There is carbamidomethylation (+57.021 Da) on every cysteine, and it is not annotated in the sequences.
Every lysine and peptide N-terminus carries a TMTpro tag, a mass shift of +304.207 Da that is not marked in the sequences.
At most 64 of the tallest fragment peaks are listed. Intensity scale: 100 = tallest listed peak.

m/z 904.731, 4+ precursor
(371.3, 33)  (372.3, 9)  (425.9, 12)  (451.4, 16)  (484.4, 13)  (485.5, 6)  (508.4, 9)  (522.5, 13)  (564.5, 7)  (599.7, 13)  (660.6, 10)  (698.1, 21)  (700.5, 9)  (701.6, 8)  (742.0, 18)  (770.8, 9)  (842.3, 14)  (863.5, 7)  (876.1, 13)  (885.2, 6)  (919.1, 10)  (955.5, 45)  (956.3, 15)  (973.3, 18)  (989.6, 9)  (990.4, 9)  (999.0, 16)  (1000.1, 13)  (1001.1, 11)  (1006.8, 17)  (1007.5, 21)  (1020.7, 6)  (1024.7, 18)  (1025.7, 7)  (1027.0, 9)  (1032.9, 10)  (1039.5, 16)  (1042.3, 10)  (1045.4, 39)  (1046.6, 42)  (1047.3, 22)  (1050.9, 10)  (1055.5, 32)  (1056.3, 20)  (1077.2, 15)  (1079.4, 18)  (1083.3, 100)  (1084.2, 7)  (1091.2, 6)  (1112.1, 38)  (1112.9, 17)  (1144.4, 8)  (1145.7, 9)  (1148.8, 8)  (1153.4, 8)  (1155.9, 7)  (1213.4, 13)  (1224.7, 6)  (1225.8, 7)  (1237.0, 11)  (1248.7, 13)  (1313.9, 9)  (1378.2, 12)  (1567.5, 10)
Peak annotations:
371.3 y3 +PVR
484.4 y4 +L
700.5 y6 +TD
863.5 y7 +Y
698.1 y12++
425.9 b2++ +LK
842.3 b9++
955.5 b11++ +LL
999.0 b12++ +S
1055.5 b13++ +I
372.3 y3 isotope
485.5 y4 isotope
Top hit: LKPECSTEELLSILSDAEEYTDLPVR
Probability: 0.99
PTMs: only the fixed ones
Formula: C146[13C]14H261N33[15N]4O54S
Calculated mass: 3614.8886 Da
Bond coverage: 10 of 25
From protein: Activating signal cointegrator 1 complex subunit 3 (ASCC3, Q8N3C0)
Taxon: Homo sapiens
Precursor neutral mass: 3614.895 Da

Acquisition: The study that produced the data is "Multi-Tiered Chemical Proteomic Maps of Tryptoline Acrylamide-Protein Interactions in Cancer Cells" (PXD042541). Sample from Homo sapiens. Protein digestion was performed with trypsin. The fragments were produced by CID. Low-resolution MS/MS; allow 0.5 m/z on fragment masses.